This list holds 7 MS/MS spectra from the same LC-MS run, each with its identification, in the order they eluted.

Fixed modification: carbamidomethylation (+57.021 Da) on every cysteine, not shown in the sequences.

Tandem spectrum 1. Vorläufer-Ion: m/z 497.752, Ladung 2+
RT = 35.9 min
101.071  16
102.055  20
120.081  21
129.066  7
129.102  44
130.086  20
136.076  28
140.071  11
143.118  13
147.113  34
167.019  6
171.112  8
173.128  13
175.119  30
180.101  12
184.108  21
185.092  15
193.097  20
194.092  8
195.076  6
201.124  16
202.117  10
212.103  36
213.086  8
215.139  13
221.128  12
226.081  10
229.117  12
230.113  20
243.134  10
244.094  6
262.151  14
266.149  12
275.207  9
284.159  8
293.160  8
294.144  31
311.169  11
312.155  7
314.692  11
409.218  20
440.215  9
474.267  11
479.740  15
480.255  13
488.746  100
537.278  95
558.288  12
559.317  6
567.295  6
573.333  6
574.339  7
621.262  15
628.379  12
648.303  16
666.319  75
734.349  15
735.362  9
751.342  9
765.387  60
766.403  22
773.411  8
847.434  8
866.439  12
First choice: QTVEGAFSR, 0.99
Explained peaks: 175.119 -> y1, 262.151 -> y2, 409.218 -> y3, 480.255 -> y4, 537.278 -> y5, 666.319 -> y6, 765.387 -> y7, 866.439 -> y8, 230.113 -> b2, 648.303 -> y6-H2O, 212.103 -> b2-H2O, 213.086 -> b2-NH3, 311.169 -> b3-H2O, 312.155 -> b3-NH3, 440.215 -> b4-H2O, 101.071 -> a1, 202.117 -> a2, 488.746 -> p-H2O(2+), 129.066 -> int(GA), 173.128 -> int(TV-CO), 201.124 -> int(TV), 229.117 -> int(VE), 102.055 -> E immonium, 120.081 -> F immonium

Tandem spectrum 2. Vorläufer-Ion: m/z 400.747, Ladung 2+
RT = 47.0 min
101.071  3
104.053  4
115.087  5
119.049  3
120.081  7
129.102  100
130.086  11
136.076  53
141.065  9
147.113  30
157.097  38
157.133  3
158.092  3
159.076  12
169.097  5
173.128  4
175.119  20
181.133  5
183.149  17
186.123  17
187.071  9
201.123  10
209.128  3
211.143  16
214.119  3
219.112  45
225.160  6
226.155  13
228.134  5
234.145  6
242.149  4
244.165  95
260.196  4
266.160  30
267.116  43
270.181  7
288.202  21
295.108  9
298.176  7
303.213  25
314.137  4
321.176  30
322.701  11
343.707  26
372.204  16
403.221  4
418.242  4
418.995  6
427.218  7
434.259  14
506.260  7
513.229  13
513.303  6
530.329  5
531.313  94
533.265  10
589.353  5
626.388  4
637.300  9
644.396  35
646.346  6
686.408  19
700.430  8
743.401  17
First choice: GVLPLSSK, 0.99
Explained peaks: 147.113 -> y1, 234.145 -> y2, 321.176 -> y3, 434.259 -> y4, 531.313 -> y5, 266.160 -> y5(2+), 644.396 -> y6, 322.701 -> y6(2+), 157.097 -> b2, 270.181 -> b3, 130.086 -> y1-NH3, 513.303 -> y5-H2O, 626.388 -> y6-H2O, 129.102 -> a2, 298.176 -> int(PLS)

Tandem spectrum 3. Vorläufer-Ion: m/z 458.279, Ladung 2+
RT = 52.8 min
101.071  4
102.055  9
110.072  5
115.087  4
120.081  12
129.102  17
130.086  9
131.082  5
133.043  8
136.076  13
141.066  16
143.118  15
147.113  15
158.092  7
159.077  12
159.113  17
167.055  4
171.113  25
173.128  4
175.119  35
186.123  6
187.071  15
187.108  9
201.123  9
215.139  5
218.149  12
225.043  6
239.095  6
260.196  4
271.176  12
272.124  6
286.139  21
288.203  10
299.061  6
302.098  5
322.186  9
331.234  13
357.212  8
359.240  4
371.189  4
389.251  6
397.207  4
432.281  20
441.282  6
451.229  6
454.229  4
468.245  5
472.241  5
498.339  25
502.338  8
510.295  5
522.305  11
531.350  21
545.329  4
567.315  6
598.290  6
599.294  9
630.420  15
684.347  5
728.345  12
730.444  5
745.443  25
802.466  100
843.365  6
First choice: IGDVVTLAK, 0.99
Explained peaks: 147.113 -> y1, 218.149 -> y2, 331.234 -> y3, 432.281 -> y4, 531.350 -> y5, 630.420 -> y6, 745.443 -> y7, 802.466 -> y8, 171.113 -> b2, 286.139 -> b3, 129.102 -> y1-H2O, 130.086 -> y1-NH3, 201.123 -> y2-NH3, 567.315 -> b6-H2O, 143.118 -> a2, 215.139 -> int(TL), 272.124 -> int(GDV)
Likely co-fragmented peptide: ADDLLITR (2+), giving 175.119 -> y1, 187.071 -> b2, 302.098 -> b3, 389.251 -> y3, 502.338 -> y4, 730.444 -> y6

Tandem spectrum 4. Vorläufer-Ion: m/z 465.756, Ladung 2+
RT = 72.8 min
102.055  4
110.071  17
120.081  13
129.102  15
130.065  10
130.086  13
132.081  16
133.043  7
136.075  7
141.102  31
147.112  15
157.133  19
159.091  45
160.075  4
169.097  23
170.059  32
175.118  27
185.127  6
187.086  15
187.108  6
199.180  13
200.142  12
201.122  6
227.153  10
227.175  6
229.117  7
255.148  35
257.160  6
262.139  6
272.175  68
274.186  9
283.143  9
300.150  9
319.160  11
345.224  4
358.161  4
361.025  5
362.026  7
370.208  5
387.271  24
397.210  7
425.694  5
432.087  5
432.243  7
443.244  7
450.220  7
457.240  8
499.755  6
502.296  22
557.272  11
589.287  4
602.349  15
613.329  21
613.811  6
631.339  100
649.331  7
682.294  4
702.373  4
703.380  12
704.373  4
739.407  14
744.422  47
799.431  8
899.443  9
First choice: WIEDIVR, 0.99
Explained peaks: 175.118 -> y1, 274.186 -> y2, 387.271 -> y3, 502.296 -> y4, 631.339 -> y5, 744.422 -> y6, 257.160 -> y2-NH3, 613.329 -> y5-H2O, 272.175 -> a2, 457.240 -> p-NH3(2+), 201.122 -> int(DI-CO), 229.117 -> int(DI), 358.161 -> int(IED), 102.055 -> E immonium, 159.091 -> W immonium

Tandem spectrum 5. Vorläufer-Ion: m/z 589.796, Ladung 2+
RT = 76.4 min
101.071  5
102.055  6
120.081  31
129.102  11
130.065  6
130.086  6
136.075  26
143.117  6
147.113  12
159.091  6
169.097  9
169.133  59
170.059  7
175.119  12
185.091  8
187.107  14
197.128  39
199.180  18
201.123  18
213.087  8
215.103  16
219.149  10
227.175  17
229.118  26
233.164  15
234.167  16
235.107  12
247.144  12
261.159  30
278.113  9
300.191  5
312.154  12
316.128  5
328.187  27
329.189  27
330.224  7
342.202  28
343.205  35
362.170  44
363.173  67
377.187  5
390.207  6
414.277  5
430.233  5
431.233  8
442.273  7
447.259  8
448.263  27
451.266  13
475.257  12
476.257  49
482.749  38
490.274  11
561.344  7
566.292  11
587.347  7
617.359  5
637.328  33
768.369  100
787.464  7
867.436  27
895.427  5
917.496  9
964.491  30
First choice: VDPVMADYLR, 0.99
Explained peaks: 175.119 -> y1, 451.266 -> y3, 566.292 -> y4, 637.328 -> y5, 768.369 -> y6, 867.436 -> y7, 964.491 -> y8, 482.749 -> y8(2+), 215.103 -> b2, 312.154 -> b3, 187.107 -> a2, 136.075 -> Y immonium

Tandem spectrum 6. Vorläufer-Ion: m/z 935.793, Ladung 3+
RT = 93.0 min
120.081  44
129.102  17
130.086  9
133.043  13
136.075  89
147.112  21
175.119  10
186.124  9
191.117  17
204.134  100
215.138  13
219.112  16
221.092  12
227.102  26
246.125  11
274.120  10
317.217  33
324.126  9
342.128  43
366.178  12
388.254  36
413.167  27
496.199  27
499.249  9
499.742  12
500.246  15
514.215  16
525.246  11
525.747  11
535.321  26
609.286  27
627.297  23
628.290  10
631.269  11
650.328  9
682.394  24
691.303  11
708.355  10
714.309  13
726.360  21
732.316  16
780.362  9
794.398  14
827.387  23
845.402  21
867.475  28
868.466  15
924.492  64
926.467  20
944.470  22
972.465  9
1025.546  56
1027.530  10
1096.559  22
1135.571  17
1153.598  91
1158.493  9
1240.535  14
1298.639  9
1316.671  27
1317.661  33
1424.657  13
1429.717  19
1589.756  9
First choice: FAPEDATIVGNTCLYGATGGQFFALGK, 0.99
Explained peaks: 147.112 -> y1, 204.134 -> y2, 317.217 -> y3, 388.254 -> y4, 535.321 -> y5, 682.394 -> y6, 867.475 -> y8, 924.492 -> y9, 1025.546 -> y10, 1153.598 -> y12, 1316.671 -> y13, 1589.756 -> y15, 219.112 -> b2, 631.269 -> b6, 732.316 -> b7, 845.402 -> b8, 944.470 -> b9, 129.102 -> y1-H2O, 130.086 -> y1-NH3, 186.124 -> y2-H2O, 1298.639 -> y13-H2O, 650.328 -> y13-NH3(2+), 972.465 -> y19-NH3(2+), 714.309 -> b7-H2O, 827.387 -> b8-H2O, 926.467 -> b9-H2O, 191.117 -> a2, 215.138 -> int(TI), 221.092 -> int(YG), 227.102 -> int(PE), 246.125 -> int(CL-CO), 274.120 -> int(CL), 342.128 -> int(PED), 366.178 -> int(FFA), 413.167 -> int(APED), 514.215 -> int(PEDAT), 627.297 -> int(PEDATI), 120.081 -> F immonium, 133.043 -> C(cam) immonium, 136.075 -> Y immonium

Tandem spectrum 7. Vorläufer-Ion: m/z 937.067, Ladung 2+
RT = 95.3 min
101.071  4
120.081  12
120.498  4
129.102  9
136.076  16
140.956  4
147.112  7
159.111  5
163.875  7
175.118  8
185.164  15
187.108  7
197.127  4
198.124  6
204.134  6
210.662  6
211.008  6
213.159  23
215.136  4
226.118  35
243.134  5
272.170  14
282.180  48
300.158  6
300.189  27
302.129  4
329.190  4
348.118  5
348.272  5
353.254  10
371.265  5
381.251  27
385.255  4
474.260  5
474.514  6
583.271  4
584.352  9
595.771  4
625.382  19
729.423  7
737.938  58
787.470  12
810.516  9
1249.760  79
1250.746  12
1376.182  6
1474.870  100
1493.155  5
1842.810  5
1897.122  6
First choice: VLSVPQPTLQLLAQIPR, 0.99
Explained peaks: 175.118 -> y1, 272.170 -> y2, 385.255 -> y3, 584.352 -> y5, 810.516 -> y7, 1249.760 -> y11, 625.382 -> y11(2+), 1474.870 -> y13, 737.938 -> y13(2+), 787.470 -> y14(2+), 213.159 -> b2, 300.189 -> b3, 729.423 -> y13-NH3(2+), 282.180 -> b3-H2O, 381.251 -> b4-H2O, 185.164 -> a2, 159.111 -> int(SV-CO), 187.108 -> int(SV), 197.127 -> int(VP), 198.124 -> int(PQ-CO), 226.118 -> int(PQ), 101.071 -> Q immonium

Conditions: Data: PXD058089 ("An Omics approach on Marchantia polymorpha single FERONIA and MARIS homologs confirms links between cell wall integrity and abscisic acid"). The sample analysed here came from Marchantia polymorpha. The proteins had been digested by trypsin. The instrument in this experiment was Q Exactive Plus; ions were fragmented by HCD.